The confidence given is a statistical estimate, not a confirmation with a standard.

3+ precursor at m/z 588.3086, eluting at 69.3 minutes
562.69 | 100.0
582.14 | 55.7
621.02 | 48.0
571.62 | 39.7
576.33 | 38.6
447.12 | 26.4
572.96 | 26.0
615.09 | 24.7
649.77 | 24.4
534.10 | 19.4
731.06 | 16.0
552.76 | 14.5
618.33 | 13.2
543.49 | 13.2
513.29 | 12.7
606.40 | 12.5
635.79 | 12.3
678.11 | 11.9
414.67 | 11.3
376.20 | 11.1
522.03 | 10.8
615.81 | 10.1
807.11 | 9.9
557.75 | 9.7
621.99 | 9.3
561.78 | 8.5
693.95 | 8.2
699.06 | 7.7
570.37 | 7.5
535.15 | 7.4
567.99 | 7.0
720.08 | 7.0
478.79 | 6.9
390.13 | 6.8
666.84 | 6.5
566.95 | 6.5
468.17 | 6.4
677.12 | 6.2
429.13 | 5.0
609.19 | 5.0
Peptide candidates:
  (tmt)-LQEDLQSVSSGSQR | 99%
Elemental formula: C69[13C]4H124N21[15N]O28 | Intensity explained: 57% | Cleavages seen: 8 of 13 | Source protein: Diacylglycerol kinase iota (Dgki, D3YWQ0) | Location: 769-782 | Order taken from the database: L1-L5, Q13-R14
Peak annotations:
m/z 562.69: b8-H2O^2+
m/z 621.02: y6
m/z 571.62: b8^2+
m/z 447.12: y4
m/z 615.09: b9^2+
m/z 649.77: b10-H2O^2+
m/z 534.10: y5
m/z 731.06: b12^2+
m/z 513.29: b7-H2O^2+
m/z 606.40: b9-H2O^2+
m/z 522.03: b7^2+
m/z 807.11: y8
m/z 621.99: y6 M+1
m/z 535.15: y5 M+1
m/z 720.08: y7
m/z 390.13: y3
m/z 468.17: y9^2+
m/z 429.13: y4-H2O

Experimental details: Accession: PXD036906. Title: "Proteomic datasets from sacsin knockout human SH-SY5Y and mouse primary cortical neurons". The sample material stems from Mus musculus. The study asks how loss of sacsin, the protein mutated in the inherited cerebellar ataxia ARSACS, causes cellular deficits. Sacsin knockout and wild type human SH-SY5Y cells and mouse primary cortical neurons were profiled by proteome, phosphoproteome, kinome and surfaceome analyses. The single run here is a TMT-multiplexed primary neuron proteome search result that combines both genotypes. Digestion protease: trypsin. Precursor fragmentation: CID. The fragment scans are low resolution (about ±0.5 m/z).